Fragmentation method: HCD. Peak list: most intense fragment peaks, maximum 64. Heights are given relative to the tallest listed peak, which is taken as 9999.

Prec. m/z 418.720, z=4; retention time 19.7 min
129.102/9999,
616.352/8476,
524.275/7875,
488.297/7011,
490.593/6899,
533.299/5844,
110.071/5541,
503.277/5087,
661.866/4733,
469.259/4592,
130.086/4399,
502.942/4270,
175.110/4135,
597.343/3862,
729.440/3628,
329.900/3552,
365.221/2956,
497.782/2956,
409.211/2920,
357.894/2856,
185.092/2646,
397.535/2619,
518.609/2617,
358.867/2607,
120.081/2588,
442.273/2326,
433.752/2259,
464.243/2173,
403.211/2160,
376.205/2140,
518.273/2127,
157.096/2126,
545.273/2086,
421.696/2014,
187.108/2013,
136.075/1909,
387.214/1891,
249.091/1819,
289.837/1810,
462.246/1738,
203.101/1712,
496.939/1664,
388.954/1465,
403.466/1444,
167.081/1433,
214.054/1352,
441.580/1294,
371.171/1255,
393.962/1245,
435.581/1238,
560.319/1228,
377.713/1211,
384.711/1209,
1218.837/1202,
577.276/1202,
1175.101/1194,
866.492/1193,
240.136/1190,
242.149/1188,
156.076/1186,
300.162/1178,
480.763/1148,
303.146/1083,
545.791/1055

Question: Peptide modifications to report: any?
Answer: Yes; oxidation on M3.

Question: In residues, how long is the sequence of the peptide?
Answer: 16 amino acid residues.

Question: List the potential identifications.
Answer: TTM(+15.99)EKAGAHLQGGAKR
Confidence: near certain, 99%

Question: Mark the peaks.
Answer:
- 488.30: y5
- 616.35: y6
- 729.44: y7
- 365.22: y7++
- 866.49: y8
- 433.75: y8++
- 497.78: y10++
- 533.30: y11++
- 597.34: y12++
- 661.87: y13++
- 441.58: y13+++
- 490.59: y14+++
- 524.28: y15+++
- 203.10: b2
- 300.16: y6-NH3++
- 185.09: b2-H2O
- 175.11: a2
- 242.15: int. LQ
- 249.09: int. TM(+15.99)
- 110.07: imm(H)